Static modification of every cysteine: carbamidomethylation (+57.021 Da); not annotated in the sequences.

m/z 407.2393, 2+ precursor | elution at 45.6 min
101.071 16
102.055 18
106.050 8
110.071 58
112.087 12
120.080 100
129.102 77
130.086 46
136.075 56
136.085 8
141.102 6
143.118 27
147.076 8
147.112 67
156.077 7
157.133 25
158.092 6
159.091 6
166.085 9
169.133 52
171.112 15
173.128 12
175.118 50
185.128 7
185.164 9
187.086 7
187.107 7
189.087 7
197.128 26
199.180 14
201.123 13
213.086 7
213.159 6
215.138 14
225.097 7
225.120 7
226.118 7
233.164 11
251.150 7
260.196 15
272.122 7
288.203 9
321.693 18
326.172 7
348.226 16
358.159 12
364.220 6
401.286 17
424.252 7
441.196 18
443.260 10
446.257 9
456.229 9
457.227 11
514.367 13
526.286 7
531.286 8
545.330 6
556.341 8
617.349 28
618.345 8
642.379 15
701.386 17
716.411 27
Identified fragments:
* 129.102 = y1-H2O
* 147.112 = y1
* 130.086 = y1-NH3
* 716.411 = y6
* 102.055 = imm(E)
* 441.196 = b4
* 260.196 = y2
Interpretation: PEDVLLK
P(correct): 40%
Other candidates: VPEVELK (10%)

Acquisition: The proteins were cleaved with trypsin. Note that the data were acquired on Q Exactive with HCD fragmentation.